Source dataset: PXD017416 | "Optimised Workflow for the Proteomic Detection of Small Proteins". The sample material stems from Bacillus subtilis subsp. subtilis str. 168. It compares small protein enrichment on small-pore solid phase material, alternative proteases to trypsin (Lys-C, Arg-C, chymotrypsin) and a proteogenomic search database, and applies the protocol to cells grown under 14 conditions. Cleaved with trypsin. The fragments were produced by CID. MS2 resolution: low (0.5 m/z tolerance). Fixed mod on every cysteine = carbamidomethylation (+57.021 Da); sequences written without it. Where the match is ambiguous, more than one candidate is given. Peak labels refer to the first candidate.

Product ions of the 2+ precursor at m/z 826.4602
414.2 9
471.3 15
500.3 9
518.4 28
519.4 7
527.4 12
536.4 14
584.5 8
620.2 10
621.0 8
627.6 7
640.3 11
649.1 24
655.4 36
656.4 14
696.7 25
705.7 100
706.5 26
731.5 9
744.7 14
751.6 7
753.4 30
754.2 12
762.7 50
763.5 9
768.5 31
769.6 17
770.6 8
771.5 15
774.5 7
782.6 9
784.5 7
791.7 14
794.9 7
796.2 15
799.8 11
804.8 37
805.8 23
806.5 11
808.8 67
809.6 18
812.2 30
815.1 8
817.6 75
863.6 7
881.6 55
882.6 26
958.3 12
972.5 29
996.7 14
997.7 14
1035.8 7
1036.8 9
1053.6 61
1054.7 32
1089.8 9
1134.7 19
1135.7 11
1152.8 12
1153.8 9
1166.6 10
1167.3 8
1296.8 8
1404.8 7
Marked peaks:
y5 518.4
y6 655.4
y7 768.5
y8 881.6
y9 996.7
y10 1053.6
y10^2 527.4
y11 1152.8
y13 1296.8
y13^2 649.1
y14^2 705.7
b5 500.3
b7 656.4
b8 771.5
b11 1134.7
b14 1404.8
y7-NH3 751.6
y8-H2O 863.6
b8-H2O or b15^2 753.4
precursor-H2O^2 817.6
y5 13C 519.4
y7 13C 769.6
y8 13C 882.6
y10 13C 1054.7
y11 13C 1153.8
Potential peptides:
1. LELGSVGDIIHRGGTK, very strong
Modified residues: none; Share of listed intensity explained: 52%; Bond coverage: 10 of 15; Protein: ATP-dependent 6-phosphofructokinase (pfkA, O34529); Position in protein: 52-67; Stretches of unproven order: L1-E2, G4-S5, R12-G14, T15-K16